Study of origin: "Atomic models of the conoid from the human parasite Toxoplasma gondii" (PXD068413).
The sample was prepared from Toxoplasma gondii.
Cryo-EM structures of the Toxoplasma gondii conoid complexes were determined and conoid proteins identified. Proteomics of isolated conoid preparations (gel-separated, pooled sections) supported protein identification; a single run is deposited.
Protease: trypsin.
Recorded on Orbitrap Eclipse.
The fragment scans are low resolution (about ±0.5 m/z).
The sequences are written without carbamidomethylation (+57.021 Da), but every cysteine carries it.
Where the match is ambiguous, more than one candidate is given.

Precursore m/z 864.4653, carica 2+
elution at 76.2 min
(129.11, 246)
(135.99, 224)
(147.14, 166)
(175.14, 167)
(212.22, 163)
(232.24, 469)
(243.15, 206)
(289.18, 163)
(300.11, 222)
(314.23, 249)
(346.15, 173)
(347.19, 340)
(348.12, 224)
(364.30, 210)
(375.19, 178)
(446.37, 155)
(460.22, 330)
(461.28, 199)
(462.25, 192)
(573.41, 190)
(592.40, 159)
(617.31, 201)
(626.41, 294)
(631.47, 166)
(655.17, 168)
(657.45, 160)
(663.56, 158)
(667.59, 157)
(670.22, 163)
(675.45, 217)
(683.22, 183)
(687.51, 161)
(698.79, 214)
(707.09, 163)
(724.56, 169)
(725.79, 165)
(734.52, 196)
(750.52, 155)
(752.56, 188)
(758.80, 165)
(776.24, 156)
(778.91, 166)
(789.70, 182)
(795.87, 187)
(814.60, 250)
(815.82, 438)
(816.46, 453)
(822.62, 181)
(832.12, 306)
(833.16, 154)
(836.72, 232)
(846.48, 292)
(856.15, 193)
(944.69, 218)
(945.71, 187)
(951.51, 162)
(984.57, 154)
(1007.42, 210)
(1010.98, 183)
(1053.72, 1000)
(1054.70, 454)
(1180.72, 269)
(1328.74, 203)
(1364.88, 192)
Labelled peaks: 147.14 -> y1 | 375.19 -> y3 | 814.60 -> y8 | 1053.72 -> y11 | 1364.88 -> y14 | 683.22 -> y14 2+ | 364.30 -> b3 | 675.45 -> b6 | 129.11 -> y1-H2O | 346.15 -> b3-H2O | 657.45 -> b6-H2O | 1054.70 -> y11 13C
Peptide matches: {"SM[+15.9949]EPTLPAAGGLLVVEK": 0.90}
Modified residues: oxidation on M2 | Theoretical neutral mass: 1726.9175 Da | Intensity explained: 24% | Bond coverage: 5 of 16 | From protein: Signal peptidase I protein (TGME49_268910, A0A125YN64) | Protein positions: 74-90 | Protein's organism: Toxoplasma gondii | Neutral mass: 1726.916 Da | Order not shown by the fragments: S1-E3, P4-L6, P7-A9, G10-V14, V15-E16